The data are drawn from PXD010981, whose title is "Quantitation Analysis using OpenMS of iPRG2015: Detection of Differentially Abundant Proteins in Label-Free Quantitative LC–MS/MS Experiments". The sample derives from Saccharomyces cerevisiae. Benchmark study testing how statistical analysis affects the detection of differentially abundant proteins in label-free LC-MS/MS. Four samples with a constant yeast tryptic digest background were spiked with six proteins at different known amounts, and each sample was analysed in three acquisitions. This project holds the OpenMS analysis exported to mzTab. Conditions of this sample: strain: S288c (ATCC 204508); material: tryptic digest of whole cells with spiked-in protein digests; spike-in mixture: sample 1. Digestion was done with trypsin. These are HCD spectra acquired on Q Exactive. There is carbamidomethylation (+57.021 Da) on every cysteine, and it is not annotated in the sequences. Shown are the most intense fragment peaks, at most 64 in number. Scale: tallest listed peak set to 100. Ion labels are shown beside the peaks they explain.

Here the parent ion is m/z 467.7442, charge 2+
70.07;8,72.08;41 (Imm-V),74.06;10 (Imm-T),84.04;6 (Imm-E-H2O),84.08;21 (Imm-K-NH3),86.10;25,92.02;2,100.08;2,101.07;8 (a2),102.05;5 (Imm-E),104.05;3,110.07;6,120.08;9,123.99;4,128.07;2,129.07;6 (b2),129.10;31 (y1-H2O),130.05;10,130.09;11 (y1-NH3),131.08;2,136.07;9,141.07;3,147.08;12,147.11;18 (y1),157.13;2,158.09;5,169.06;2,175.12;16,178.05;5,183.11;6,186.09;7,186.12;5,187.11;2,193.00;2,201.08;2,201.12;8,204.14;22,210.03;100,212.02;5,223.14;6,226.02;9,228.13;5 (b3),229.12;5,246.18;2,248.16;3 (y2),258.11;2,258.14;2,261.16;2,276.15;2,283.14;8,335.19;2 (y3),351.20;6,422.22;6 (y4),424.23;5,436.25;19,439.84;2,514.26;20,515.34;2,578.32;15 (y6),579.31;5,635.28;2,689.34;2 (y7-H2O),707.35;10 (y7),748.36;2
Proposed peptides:
1) GAVEGVSSTK	99%
Molecular formula: C38H67N11O16; Monoisotopic mass: 933.4767 Da; Bonds covered: 7 of 9; Protein: Verprolin (VRP1, P37370)